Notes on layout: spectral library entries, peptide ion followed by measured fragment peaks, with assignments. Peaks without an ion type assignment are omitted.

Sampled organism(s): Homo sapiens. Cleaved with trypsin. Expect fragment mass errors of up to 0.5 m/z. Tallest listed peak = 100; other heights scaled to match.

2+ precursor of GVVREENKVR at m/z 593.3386
175.06|6 [y1]
274.17|1 [y2]
402.22|4 [y3]
412.42|5 [b4]
516.44|16 [y4]
517.45|5 [y4 iso1]
541.43|9 [b5]
584.80|100 [p-H2O^2+]
645.45|6 [y5]
670.41|15 [b6]
671.50|6 [b6 iso1]
767.47|5 [b7-NH3]
774.59|11 [y6]
775.40|7 [y6 iso1]
784.44|10 [b7]
912.52|11 [b8]
983.64|8 [a9]
993.71|14 [b9-H2O]
994.83|7 [b9-H2O iso1]
1011.63|14 [b9]
1029.60|6 [y8]
Confidence: confident, 99%

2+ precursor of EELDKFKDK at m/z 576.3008
262.12|2 [y2]
511.95|4 [y8^2+]
537.27|3 [y4]
567.41|100 [p-H2O^2+]
647.38|1 [y5-H2O]
665.36|5 [y5]
666.42|1 [y5 iso1]
872.38|1 [b7-H2O]
890.46|1 [b7]
893.44|2 [y7]
987.42|3 [b8-H2O]
Confidence: confident, 99%

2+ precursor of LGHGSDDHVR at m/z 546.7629
175.05|3 [y1]
280.15|1 [a3]
290.06|4 [b3-H2O]
308.12|8 [b3]
365.27|3 [b4]
411.19|13 [y3]
412.26|3 [y3 iso1]
461.85|100 [y8^2+]
490.26|13 [y9^2+]
526.26|7 [y4]
537.89|70 [p-H2O^2+]
567.25|3 [b6]
641.28|2 [y5]
664.36|2 [b7-H2O]
682.37|10 [b7]
683.38|2 [b7 iso1]
728.36|6 [y6]
729.46|3 [y6 iso1]
785.35|27 [y7]
786.41|9 [y7 iso1]
819.42|1 [b8]
918.39|2 [b9]
Confidence: confident, 99%

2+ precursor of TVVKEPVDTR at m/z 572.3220
173.09|8 [a2]
175.06|9 [y1]
201.14|5 [b2]
259.15|7 [y2-NH3]
276.03|100 [y2]
300.19|7 [b3]
422.67|14 [y7^2+]
472.49|53 [y8^2+]
485.36|9 [b9^2+]
557.31|30 [b5]
562.95|78 [p-H2O^2+]
587.38|52 [y5]
698.40|8 [y6-H2O]
716.41|46 [y6]
717.43|12 [y6 iso1]
844.49|19 [y7]
845.61|10 [y7 iso1]
850.49|6 [b8-H2O]
868.48|97 [b8]
869.46|43 [b8 iso1]
943.56|14 [y8]
944.55|10 [y8 iso1]
Confidence: confident, 99%

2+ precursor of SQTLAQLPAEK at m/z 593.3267
198.95|3 [b2-NH3]
216.09|9 [b2]
299.09|4 [b3-H2O]
317.15|3 [b3]
412.27|6 [b4-H2O]
430.19|5 [b4]
444.17|41 [y4]
445.11|9 [y4 iso1]
486.26|12 [y9^2+]
501.28|7 [b5]
557.31|20 [y5]
584.11|100 [p-H2O^2+]
685.34|16 [y6]
686.34|5 [y6 iso1]
725.46|11 [b7-NH3]
742.41|16 [b7]
756.54|21 [y7]
757.49|9 [y7 iso1]
869.60|14 [y8]
870.50|8 [y8 iso1]
970.50|27 [y9]
971.44|13 [y9 iso1]
1021.47|2 [b10-H2O]
Confidence: confident, 99%